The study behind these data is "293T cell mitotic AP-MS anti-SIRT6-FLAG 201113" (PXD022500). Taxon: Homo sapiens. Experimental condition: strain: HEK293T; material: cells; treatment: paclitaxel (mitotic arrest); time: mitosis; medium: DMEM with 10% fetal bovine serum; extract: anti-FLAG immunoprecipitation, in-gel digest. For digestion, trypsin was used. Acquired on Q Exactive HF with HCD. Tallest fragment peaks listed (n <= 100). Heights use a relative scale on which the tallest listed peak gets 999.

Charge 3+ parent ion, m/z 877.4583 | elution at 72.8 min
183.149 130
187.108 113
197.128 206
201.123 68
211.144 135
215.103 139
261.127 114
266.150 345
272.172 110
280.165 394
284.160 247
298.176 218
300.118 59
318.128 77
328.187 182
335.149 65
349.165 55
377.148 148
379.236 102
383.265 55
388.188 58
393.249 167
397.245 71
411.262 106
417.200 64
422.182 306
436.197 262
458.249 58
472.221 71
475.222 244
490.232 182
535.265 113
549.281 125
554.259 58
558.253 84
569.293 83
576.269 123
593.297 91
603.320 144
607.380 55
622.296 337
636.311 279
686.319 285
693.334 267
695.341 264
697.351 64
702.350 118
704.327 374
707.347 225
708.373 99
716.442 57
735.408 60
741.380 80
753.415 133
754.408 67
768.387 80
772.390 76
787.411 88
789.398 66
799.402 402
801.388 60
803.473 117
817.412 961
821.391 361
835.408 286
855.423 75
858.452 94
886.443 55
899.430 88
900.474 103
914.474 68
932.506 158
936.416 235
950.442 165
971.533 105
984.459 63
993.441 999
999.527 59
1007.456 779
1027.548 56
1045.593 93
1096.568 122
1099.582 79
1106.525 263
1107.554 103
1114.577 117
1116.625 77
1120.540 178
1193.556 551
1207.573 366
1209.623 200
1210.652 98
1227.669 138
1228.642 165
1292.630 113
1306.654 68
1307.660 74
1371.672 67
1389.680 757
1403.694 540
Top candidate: STEVLPEKTDAVNEALESLESVLR isolated at M+1
ID confidence: weak
Alternatives: STEVLPEKTDAVN(+0.98)EALESLESVLR [very weak]
The 1 Da shift has two readings: isotope or deamidation.
Peak labels, assuming the first: {"300.12": "b3-H2O", "318.13": "b3", "417.20": "b4", "458.25": "y8-NH3^2+", "716.44": "y6", "803.47": "y7", "932.51": "y8", "1045.59": "y9", "1099.58": "y10-NH3", "1116.63": "y10", "1227.67": "y11-H2O", "1228.64": "y11-NH3"}